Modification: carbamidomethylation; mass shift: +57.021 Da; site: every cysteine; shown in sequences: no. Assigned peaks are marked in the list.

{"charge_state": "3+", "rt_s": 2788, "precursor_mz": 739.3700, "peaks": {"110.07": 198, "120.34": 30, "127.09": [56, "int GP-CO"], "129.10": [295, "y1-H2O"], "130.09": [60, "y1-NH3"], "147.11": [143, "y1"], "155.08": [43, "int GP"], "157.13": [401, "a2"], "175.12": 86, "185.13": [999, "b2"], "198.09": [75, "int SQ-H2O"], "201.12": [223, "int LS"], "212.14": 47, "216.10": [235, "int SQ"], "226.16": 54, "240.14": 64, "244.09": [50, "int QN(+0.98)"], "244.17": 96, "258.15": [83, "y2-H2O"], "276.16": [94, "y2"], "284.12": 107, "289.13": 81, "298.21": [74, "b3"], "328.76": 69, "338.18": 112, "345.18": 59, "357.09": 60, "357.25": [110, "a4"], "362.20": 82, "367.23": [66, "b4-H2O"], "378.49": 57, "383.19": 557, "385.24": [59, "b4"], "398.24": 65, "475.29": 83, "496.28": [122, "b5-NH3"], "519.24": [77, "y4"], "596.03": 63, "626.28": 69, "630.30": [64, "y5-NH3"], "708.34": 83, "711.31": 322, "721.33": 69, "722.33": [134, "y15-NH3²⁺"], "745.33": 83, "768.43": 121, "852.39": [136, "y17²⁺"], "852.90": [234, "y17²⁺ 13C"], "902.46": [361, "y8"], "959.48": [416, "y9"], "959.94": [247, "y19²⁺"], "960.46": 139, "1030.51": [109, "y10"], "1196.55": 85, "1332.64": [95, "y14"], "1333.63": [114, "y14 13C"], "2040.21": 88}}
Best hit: LALSQN(+0.98)QQSSGAAGPTGKNEEK
Reliability: 35%
Not ruled out: LALSQNQ(+0.98)QSSGAAGPTGKNEEK (25%); LALSQNQQ(+0.98)SSGAAGPTGKNEEK (25%)

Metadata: The sample originates from Homo sapiens. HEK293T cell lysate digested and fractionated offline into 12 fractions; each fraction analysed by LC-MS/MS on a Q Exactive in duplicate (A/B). Conditions of this sample: strain: HEK293T; material: cells; method: Q Exactive, data-dependent MS/MS. The protease used was trypsin. Note that fragmentation was by HCD.